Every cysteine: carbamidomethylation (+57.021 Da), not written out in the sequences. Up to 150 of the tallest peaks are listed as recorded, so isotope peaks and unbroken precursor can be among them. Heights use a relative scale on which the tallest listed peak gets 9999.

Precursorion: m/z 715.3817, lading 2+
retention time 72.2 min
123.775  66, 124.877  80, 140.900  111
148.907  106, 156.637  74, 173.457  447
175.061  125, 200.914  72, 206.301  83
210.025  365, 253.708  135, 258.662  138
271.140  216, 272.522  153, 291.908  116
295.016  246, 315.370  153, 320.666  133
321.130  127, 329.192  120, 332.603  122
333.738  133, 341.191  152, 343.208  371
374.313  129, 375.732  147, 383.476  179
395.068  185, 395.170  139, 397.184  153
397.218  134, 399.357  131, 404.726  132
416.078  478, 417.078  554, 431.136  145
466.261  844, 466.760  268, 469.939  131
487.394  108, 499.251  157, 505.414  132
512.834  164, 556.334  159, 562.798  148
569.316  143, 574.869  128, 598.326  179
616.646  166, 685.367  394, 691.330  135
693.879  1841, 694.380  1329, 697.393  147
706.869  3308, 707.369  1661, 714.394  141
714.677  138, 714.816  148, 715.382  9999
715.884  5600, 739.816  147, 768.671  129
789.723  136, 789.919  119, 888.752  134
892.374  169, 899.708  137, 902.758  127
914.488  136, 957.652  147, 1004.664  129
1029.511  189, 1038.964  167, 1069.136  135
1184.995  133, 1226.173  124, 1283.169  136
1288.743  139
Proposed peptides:
  (+43.01)-QVIDVFEGRPAR (highly likely)
Chemical formula: C62H100N20O19 | Calculated monoisotopic mass: 1428.7474 Da | Precursor mass error: +1.0 ppm | Explained intensity: 64% | Bonds covered: 6 of 11 | Source protein: D-3-phosphoglycerate dehydrogenase (serA, A0A916KM34) | Position in protein: 296-307 | Residues the ladder does not order: Q1-V2, I3-D4, G8-R9, P10-R12
Assigned peaks:
| m/z | ion |
|---|---|
| 715.38 | p(2+) |
| 715.88 | p(2+) M+1 |
| 706.87 | p-NH3(2+) |
| 707.37 | p-NH3(2+) M+1 |
| 466.26 | y(8)(2+) |
| 685.37 | y(6) |
| 343.21 | y(3) |
| 466.76 | y(8)(2+) M+1 |
| 271.14 | b(2) |
| 1029.51 | y(9)-NH3 |
| 598.33 | b(5) |
| 556.33 | y(5) |
| 499.25 | b(4) |
| 914.49 | y(8)-NH3 |

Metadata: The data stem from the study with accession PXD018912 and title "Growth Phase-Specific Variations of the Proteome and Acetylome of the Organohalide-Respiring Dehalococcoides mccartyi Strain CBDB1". The analysed material came from Dehalococcoides mccartyi CBDB1. Sample conditions: strain: CBDB1; material: cells; medium: carbonate-buffered synthetic medium with acetate, hydrogen and 1,2,3-trichlorobenzene. The sample was digested using trypsin.